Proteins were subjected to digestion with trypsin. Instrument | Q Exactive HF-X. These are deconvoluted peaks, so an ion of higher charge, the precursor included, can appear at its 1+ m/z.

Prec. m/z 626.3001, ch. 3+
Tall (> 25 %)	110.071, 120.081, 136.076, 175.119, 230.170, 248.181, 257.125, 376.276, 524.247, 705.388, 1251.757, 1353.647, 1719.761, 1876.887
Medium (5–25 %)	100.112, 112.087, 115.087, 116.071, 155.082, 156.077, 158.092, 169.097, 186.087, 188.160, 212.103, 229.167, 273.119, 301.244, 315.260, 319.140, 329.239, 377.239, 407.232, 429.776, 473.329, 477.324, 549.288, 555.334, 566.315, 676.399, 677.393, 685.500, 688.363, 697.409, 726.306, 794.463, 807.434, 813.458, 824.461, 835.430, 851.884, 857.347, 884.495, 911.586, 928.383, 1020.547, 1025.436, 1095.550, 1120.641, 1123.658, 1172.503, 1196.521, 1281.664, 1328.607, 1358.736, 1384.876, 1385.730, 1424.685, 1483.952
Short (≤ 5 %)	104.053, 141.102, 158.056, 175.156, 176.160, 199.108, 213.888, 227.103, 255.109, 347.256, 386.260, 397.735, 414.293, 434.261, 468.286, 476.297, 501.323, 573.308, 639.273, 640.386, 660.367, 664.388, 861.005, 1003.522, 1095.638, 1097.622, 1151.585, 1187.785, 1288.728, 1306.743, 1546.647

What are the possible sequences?
[TMT6plex]-FGDRFPAMSDAYDR
P(correct): 0.99

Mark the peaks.
104.05	imm M
112.09	imm R-NH3
120.08	imm F
136.08	imm Y
158.09	y1-NH3
175.12	y1
230.17	intact tag
273.12	y2-NH3
377.24	b1
434.26	b2
524.25	y4
549.29	b3
639.27	y5
677.39	a4
688.36	b4-NH3
705.39	b4
726.31	y6
835.43	b5-NH3
851.88	b13²⁺
857.35	y7
928.38	y8
1003.52	b7-NH3
1020.55	b7
1025.44	y9
1151.59	b8
1172.50	y10
1328.61	y11
1353.65	b10
1424.69	b11
1876.89	parent

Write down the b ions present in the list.
b1, b2, b3, b4, b7, b8, b10, b11 and b13.

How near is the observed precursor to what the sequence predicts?
The expected m/z is 626.2998, making the error +0.4 ppm.